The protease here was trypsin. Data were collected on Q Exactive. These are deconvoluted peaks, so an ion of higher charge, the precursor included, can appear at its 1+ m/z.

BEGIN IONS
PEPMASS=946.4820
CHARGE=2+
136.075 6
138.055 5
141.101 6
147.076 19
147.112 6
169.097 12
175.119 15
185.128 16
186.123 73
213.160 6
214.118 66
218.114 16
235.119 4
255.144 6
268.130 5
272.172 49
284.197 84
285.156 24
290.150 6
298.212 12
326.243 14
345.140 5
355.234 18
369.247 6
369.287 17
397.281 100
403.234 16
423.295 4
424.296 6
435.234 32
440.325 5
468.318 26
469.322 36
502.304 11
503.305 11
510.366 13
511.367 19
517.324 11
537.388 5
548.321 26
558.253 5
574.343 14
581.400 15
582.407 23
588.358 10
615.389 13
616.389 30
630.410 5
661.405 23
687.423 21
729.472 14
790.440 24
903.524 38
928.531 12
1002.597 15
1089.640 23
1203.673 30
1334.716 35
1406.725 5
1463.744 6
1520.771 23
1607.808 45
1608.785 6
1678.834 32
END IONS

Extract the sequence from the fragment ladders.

The precursor's neutral mass is 1890.949 Da, given m/z 946.4820 and charge 2+.

y-ion series, C-terminus onward, starting at 19.018 (water plus a proton):
y1 175.119: +156.101 = R
y2 272.172: +97.053 = P
y3 435.234: +163.062 = Y
y4 548.321: +113.087 = L/I
y5 661.405: +113.084 = L/I
y6 790.440: +129.035 = E
y7 903.524: +113.084 = L/I
y8 1002.597: +99.073 = V
y9 1089.640: +87.043 = S
y10 1203.673: +114.033 = N
y11 1334.716: +131.043 = M
y12 1463.744: +129.028 = E
y13 1520.771: +57.027 = G
y14 1607.808: +87.037 = S
y15 1678.834: +71.026 = A
MH+ - last y ion: 213.12 = possibly G + R, or N + V

In the b series, reading runs from the N-terminus and begins at a proton (1.007):
b2 214.118: +213.111 = possibly G + R, or N + V
b3 285.156: +71.038 = A
b? 558.253: +273.097 = possibly C(+57.02) + L/I, or S + W

Combined: [213.111 Da]ASGEMNSVLELLYPR. These steps give only the mass of each gap. L = Leu or Ile.

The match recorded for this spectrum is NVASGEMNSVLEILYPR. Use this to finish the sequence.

NV accounts for the 213.111 gap (calc. 213.111).
The whole peptide comes to 1890.951 Da, against 1890.949 measured.

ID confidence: 0.99
Identified fragments: 136.075 [imm(Y)], 175.119 [y1], 186.123 [a2], 213.160 [int(VL)], 214.118 [b2], 255.144 [y2-NH3], 268.130 [b3-NH3], 272.172 [y2], 285.156 [b3], 345.140 [int(ASGE)], 435.234 [y3], 548.321 [y4], 558.253 [b6], 661.405 [y5], 790.440 [y6], 903.524 [y7], 1002.597 [y8], 1089.640 [y9], 1203.673 [y10], 1334.716 [y11], 1463.744 [y12], 1520.771 [y13], 1607.808 [y14], 1678.834 [y15]